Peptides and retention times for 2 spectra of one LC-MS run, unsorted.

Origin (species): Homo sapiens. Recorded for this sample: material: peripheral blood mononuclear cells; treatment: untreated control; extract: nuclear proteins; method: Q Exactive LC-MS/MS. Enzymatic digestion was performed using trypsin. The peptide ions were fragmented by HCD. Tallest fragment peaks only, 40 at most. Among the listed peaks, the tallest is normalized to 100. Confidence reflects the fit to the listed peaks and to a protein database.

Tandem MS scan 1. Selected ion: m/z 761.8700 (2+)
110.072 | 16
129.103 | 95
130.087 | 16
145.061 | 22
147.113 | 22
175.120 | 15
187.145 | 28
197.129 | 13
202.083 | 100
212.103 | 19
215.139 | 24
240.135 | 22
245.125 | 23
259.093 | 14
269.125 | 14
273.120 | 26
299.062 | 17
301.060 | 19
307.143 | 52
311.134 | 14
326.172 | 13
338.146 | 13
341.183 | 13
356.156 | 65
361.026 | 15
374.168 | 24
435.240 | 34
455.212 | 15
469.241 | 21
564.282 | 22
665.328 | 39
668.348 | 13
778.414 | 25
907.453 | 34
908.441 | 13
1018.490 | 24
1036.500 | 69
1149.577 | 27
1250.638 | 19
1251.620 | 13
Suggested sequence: SGGATIEELTEKC(+57.02)K
Match confidence: 90%
Fragment assignments: [(129.103, "y1-H2O"), (130.087, "y1-NH3"), (145.061, "b2"), (147.113, "y1"), (187.145, "TI-CO internal"), (197.129, "TI-H2O internal"), (202.083, "b3"), (215.139, "TI internal"), (245.125, "a4"), (259.093, "EE internal"), (273.120, "b4"), (307.143, "y2"), (356.156, "b5-H2O"), (374.168, "b5"), (435.240, "y3"), (469.241, "b6-H2O"), (564.282, "y4"), (665.328, "y5"), (778.414, "y6"), (907.453, "y7"), (1018.490, "y8-H2O"), (1036.500, "y8"), (1149.577, "y9"), (1250.638, "y10")]
Elution time: 28.1 minutes

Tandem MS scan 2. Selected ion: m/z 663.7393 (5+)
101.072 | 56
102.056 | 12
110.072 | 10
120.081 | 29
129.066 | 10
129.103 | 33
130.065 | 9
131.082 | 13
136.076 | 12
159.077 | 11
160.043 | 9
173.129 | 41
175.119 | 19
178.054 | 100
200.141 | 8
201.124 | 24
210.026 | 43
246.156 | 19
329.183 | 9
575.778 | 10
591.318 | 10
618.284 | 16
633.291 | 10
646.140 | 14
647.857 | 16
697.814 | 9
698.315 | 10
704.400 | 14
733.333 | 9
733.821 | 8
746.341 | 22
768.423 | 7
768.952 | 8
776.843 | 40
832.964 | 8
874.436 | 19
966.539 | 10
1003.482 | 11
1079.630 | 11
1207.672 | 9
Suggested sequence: SLQPDKRLENLLQQVSAEDFEKQNEEAR
Match confidence: 99%
Fragment assignments: [(101.072, "immonium Q"), (102.056, "immonium E"), (120.081, "immonium F"), (131.082, "SA-CO internal"), (159.077, "SA internal"), (173.129, "a2"), (175.119, "y1"), (201.124, "b2"), (246.156, "y2"), (329.183, "b3"), (575.778, "y9++"), (591.318, "b10++"), (618.284, "y5"), (633.291, "y10++"), (647.857, "b11++"), (697.814, "y11++"), (698.315, "y11++ M+1"), (704.400, "b12++"), (733.333, "y12++"), (746.341, "y6"), (776.843, "y13++"), (874.436, "y7"), (1003.482, "y8")]
Elution time: 157.4 minutes